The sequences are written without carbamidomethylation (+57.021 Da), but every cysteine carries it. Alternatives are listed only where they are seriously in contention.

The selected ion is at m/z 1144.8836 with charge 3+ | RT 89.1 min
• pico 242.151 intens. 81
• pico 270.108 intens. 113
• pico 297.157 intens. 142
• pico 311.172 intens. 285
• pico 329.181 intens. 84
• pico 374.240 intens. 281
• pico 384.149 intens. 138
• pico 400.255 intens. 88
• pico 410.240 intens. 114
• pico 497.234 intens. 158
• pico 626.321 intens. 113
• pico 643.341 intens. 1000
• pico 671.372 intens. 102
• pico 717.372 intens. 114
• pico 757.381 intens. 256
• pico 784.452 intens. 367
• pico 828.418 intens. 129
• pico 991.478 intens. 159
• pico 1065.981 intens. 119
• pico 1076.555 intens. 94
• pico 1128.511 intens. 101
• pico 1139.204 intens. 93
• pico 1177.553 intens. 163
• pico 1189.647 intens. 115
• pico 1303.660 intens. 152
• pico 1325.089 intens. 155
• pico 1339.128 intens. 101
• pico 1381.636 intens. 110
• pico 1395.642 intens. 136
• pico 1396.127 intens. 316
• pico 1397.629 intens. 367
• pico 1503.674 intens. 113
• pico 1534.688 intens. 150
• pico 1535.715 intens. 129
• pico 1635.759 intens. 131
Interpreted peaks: 242.15 is b3; 270.11 is int(PGD); 311.17 is b4-H2O; 329.18 is b4; 374.24 is y3; 384.15 is int(NPGD); 410.24 is b5-H2O; 497.23 is int(PGDNI); 626.32 is y6-NH3; 643.34 is y6; 671.37 is b7; 757.38 is y7; 784.45 is b8; 828.42 is y8; 991.48 is y9; 1076.56 is b10; 1139.20 is p-NH3(3+); 1177.55 is y10; 1189.65 is b11; 1325.09 is y22(2+); 1381.64 is y23(2+); 1395.64 is b24(2+); 1397.63 is y12; 1534.69 is y13; 1635.76 is y14
Top hit: AGISVDKLYELNPEHMTHGYWYANPGDNIK [almost certain, 99%]
Mods: none
Precursor mass error: +1.3 ppm
Explained intensity: 78%
Cleavages seen: 15 of 29

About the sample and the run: The analysed material came from Streptococcus mutans serotype C. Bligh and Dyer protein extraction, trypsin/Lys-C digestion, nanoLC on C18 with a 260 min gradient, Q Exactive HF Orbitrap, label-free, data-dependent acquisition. Conditions of this sample: material: cytoplasmic membrane; medium: Terleckyj defined medium; genotype: sfp deletion. Proteolysis: trypsin. The instrument used was Q Exactive HF.